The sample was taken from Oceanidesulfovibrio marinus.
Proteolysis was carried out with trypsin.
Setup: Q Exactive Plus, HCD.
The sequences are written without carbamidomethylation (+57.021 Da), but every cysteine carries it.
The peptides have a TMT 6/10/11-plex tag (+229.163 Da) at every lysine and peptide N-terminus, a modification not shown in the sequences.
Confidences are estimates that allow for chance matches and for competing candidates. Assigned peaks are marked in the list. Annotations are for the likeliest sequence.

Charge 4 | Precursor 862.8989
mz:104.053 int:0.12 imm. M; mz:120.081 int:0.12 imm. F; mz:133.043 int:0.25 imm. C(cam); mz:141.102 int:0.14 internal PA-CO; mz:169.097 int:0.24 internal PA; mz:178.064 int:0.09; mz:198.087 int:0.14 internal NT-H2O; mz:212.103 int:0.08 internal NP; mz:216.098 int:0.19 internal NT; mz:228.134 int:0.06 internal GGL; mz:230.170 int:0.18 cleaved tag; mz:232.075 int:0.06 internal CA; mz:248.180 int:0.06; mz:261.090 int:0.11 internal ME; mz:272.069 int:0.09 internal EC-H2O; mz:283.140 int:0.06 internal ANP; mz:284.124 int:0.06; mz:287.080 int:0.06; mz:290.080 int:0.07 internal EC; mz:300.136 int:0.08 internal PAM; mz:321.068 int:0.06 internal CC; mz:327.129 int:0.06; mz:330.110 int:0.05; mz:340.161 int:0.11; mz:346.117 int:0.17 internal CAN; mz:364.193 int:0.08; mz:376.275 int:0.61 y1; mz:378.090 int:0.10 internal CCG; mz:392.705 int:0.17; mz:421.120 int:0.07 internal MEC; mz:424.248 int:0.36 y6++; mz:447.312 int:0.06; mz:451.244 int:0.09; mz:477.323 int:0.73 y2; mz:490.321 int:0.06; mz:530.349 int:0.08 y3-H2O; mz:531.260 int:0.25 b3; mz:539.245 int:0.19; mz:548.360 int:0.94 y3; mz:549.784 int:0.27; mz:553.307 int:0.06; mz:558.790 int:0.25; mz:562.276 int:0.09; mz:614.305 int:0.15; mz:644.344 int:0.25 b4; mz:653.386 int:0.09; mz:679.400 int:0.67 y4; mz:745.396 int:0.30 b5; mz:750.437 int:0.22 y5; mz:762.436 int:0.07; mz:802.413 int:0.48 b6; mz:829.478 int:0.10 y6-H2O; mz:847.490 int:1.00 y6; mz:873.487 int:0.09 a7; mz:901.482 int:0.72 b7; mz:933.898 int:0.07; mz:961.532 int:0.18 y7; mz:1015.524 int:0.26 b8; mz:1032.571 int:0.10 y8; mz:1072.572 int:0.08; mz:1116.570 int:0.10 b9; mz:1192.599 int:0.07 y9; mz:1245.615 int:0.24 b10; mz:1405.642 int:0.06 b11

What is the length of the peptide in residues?
Its length is 28 residues.

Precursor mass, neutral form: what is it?
3447.566 Da [(m/z − 1.00728) × 4].

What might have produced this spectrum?
#1 DADLTGVNTECCGFGGLMECANPAMATK, probability 99%

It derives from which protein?
4Fe-4S dicluster domain-containing protein (E8L03_11885, A0ABX6NG82), residues 574 to 601 (other genes whose proteins hold it: 1).

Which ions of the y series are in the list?
y1, y2, y3, y4, y5, y6, y7, y8 and y9.

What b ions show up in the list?
b3, b4, b5, b6, b7, b8, b9, b10 and b11.